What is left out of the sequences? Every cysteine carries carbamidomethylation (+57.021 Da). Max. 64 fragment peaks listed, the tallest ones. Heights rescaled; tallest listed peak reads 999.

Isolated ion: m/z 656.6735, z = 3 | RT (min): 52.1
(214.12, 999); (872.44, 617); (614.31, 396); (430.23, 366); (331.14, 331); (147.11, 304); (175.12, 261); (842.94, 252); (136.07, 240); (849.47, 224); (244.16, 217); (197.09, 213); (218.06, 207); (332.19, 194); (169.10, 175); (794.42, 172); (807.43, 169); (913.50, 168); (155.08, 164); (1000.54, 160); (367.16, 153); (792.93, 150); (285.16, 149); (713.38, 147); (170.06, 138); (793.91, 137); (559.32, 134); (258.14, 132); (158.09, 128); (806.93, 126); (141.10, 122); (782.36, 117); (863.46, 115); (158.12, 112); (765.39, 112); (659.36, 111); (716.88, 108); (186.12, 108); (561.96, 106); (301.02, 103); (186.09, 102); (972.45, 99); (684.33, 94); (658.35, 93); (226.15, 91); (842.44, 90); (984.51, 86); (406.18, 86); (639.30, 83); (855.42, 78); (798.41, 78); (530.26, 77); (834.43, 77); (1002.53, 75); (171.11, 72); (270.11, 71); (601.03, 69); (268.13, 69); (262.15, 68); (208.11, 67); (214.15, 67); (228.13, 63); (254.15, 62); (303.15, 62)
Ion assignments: y1 = 147.11 | a2 = 186.12 | b2-17 = 197.09 | b2 = 214.12 | y2-17 = 258.14 | b3-17 = 268.13 | int. GPN(+0.98) = 270.11 | b3 = 285.16 | y3 = 332.19 | int. PGPN(+0.98) = 367.16 | y5 = 559.32 | y16^3 = 561.96 | int. PN(+0.98)GFLK = 658.35 | y12^2 = 659.36 | y13^2 = 716.88 | y14^2 = 765.39 | y15^2 = 793.91 | y15^2+i = 794.42 | y16^2 = 842.44 | y8-17 = 855.42 | y8 = 872.44 | parent^2 = 984.51 | y9 = 1000.54
Peptide matches:
1. VNAPGPN(+0.98)GFLKPTDNIGQK (prob. 0.98)
Formula: C87H138N24O28 | Error: -6.4 ppm | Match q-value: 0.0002 | Residues whose order the peaks leave open: V1-N2, G8-L10, P12-D14, N15-I16, G17-Q18

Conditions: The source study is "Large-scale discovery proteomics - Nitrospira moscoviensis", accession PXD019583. Species of origin: Nitrospira moscoviensis. Sample details: run type: fraction series; strain: M-1; genome: NZ_CP011801.1; material: cells; medium: NOB mineral salts medium with nitrite; setting: membrane bioreactor, steady state; extract: soluble protein fraction, high pH reversed-phase fractionated; fraction: high pH fraction 4. Cleaved with trypsin. The data come from Q Exactive.